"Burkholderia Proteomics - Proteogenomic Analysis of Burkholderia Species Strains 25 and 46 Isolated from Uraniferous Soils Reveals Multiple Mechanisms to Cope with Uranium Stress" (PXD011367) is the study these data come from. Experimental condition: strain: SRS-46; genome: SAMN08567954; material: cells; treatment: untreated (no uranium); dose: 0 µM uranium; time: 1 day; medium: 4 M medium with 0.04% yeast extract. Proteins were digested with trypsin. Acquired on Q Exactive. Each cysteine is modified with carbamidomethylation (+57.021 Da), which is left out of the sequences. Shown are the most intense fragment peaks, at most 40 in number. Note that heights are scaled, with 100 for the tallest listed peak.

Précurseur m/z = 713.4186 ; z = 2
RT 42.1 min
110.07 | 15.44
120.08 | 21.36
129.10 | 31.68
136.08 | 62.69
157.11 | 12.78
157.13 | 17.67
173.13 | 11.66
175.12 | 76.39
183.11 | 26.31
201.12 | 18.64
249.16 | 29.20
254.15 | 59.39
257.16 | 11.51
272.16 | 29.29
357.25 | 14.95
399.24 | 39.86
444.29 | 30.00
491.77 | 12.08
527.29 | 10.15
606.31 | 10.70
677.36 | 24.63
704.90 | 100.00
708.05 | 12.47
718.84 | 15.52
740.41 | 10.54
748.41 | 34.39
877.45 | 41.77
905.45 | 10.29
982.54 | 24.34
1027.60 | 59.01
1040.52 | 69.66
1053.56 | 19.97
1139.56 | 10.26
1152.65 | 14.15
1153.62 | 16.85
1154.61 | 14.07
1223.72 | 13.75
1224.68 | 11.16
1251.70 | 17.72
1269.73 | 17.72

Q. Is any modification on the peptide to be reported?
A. No, nothing to report.

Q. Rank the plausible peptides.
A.
1. RLEPIMIEAVVR (near certain)

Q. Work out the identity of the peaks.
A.
* 157.11 = y1-H2O
* 175.12 = y1
* 257.16 = y2-NH3
* 399.24 = b3
* 444.29 = y4
* 491.77 = b8++
* 527.29 = b9++
* 704.90 = p-NH3++
* 740.41 = b6
* 982.54 = b8
* 1027.60 = y9
* 1152.65 = b10
* 1223.72 = a11
* 1251.70 = b11
* 1269.73 = y11